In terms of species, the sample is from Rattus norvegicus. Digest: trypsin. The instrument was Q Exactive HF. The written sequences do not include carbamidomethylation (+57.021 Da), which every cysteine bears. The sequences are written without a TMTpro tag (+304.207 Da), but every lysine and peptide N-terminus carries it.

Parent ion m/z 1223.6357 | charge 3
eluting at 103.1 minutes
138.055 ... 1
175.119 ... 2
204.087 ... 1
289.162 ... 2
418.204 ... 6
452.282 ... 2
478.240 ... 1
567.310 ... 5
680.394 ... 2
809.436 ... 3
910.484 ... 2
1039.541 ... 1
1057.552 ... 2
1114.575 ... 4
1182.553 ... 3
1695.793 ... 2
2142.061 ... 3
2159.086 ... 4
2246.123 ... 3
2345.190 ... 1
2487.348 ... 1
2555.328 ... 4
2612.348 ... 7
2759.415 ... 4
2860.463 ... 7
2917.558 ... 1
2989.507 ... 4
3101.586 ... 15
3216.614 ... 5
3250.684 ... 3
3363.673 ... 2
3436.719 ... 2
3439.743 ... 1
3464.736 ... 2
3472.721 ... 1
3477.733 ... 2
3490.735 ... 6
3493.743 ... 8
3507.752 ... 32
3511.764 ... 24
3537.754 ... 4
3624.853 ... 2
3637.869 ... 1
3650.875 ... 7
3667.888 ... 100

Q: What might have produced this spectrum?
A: FDLETFGPLVSPPIRPSLSEGLFNAFDENR [firm]

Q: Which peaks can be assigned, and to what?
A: 175.119 [y1]; 289.162 [y2]; 418.204 [y3]; 452.282 [b1]; 567.310 [b2]; 680.394 [b3]; 809.436 [b4]; 910.484 [b5]; 1039.541 [b6-H2O]; 1057.552 [b6]; 1114.575 [b7]; 1182.553 [y10]; 1695.793 [y15]; 2142.061 [y19-NH3]; 2159.086 [y19]; 2246.123 [y20]; 2345.190 [y21]; 2487.348 [b20]; 2555.328 [y23]; 2612.348 [y24]; 2759.415 [y25]; 2860.463 [y26]; 2989.507 [y27]; 3477.733 [b29-NH3]

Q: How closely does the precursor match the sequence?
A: +0.2 ppm, based on a calculated m/z of 1223.6355.

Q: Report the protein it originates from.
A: ubiquitinyl hydrolase 1 (Usp32, A0ABK0LXJ2), residues 286 to 315.

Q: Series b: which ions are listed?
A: b1, b2, b3, b4, b5, b6, b7 and b20.

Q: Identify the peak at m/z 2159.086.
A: The peak at m/z 2159.086 is assigned to y19, which represents the last 19 residues (PPIRPSLSEGLFNAFDENR), charge 1+.